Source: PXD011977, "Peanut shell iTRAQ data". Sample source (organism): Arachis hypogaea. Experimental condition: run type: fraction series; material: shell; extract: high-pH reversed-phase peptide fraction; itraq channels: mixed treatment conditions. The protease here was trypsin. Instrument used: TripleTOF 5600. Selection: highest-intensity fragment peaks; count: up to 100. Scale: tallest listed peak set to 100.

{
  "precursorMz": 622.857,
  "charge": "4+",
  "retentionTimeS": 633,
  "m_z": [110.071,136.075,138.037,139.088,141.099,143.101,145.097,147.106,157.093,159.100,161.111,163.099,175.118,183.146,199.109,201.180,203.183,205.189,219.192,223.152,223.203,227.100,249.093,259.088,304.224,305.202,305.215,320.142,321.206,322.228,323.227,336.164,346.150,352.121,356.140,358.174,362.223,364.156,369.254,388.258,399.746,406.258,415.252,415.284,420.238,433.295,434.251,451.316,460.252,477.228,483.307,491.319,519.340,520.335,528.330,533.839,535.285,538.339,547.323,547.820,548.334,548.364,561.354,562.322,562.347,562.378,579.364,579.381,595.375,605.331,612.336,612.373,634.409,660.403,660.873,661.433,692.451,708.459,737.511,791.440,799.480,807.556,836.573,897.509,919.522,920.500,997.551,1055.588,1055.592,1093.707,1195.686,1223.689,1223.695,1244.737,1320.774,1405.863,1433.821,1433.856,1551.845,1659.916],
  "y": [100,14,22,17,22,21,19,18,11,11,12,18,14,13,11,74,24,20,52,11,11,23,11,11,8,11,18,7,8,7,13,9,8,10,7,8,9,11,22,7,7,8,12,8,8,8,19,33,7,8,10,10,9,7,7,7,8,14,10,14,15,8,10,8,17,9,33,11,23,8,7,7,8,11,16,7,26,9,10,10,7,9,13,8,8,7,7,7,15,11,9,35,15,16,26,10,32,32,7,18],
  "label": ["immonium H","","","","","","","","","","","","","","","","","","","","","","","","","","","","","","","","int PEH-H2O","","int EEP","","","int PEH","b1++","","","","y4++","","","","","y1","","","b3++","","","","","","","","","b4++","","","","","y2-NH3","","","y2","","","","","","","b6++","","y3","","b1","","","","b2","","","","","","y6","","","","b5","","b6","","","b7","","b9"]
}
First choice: [iTRAQ8plex]-K[iTRAQ8plex]VEEEPIPEHIQK[iTRAQ8plex]
Confidence in the match: almost certain
Modifications: an iTRAQ 8-plex tag on the N-terminus, an iTRAQ 8-plex tag on K1 and an iTRAQ 8-plex tag on K13; Chemical formula: C91[13C]21H186N27[15N]3O32; Matched intensity: 28%; Bond coverage: 11 of 12; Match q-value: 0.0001; Order taken from the database: P8-E9